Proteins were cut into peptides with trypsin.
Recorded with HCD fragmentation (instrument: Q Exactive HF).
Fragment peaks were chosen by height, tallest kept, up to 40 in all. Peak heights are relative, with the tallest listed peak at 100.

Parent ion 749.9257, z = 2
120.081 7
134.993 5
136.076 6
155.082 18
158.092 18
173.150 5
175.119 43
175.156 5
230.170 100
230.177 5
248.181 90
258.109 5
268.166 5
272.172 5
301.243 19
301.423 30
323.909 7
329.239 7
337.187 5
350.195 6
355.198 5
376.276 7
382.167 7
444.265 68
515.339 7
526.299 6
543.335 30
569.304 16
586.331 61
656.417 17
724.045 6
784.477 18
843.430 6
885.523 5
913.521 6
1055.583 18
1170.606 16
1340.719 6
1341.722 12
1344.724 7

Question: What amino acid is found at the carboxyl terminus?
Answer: Arginine (R).

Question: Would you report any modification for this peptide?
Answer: Yes, namely a TMT 6/10/11-plex tag on the N-terminus.

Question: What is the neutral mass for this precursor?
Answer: Using (m/z − 1.00728) × 2, the mass is 1497.837 Da.

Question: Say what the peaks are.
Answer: 175.119 = y1; 586.331 = y6; 843.430 = y8; 1055.583 = y10; 1170.606 = y11; 329.239 = b1; 444.265 = b2; 543.335 = b3; 656.417 = b4; 784.477 = b5; 913.521 = b6; 158.092 = y1-NH3; 569.304 = y6-NH3; 301.243 = a1; 515.339 = a3; 885.523 = a6; 155.082 = internal PG; 258.109 = internal QE; 268.166 = internal PGL; 355.198 = internal PGLS; 230.170 = whole tag

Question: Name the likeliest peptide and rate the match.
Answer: (tmt)-VDVIQEPGLSGR
Probability: 0.99